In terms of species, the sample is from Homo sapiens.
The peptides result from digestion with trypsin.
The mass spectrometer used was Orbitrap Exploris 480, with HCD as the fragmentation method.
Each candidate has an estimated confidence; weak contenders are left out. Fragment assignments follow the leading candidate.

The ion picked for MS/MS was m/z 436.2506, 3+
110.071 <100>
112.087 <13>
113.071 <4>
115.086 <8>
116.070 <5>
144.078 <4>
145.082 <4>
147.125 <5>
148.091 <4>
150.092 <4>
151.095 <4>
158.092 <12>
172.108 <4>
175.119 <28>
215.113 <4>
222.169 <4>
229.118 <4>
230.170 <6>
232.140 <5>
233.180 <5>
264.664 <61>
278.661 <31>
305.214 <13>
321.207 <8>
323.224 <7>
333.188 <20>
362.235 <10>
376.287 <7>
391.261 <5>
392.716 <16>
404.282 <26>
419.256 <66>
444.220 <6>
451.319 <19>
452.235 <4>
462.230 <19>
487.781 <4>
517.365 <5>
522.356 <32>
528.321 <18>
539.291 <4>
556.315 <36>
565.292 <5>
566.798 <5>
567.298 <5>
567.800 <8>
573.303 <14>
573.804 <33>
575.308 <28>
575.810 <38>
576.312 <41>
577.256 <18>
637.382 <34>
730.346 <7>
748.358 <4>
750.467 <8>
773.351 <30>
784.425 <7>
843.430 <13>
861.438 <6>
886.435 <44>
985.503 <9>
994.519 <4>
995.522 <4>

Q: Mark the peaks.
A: [(175.119, "y1"), (232.140, "y2"), (333.188, "y3"), (462.230, "y4"), (577.256, "y5"), (452.235, "y8²⁺"), (404.282, "b1"), (517.365, "b2"), (487.781, "b6²⁺"), (158.092, "y1-NH3"), (215.113, "y2-NH3"), (444.220, "y4-H2O"), (773.351, "y7-NH3"), (886.435, "y8-NH3"), (376.287, "a1"), (112.087, "imm. R-NH3"), (305.214, "cleaved tag")]

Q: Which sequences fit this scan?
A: (+304.21)-VLGRDETGR
ID confidence: 0.99

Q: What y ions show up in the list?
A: y1, y2, y3, y4, y5 and y8.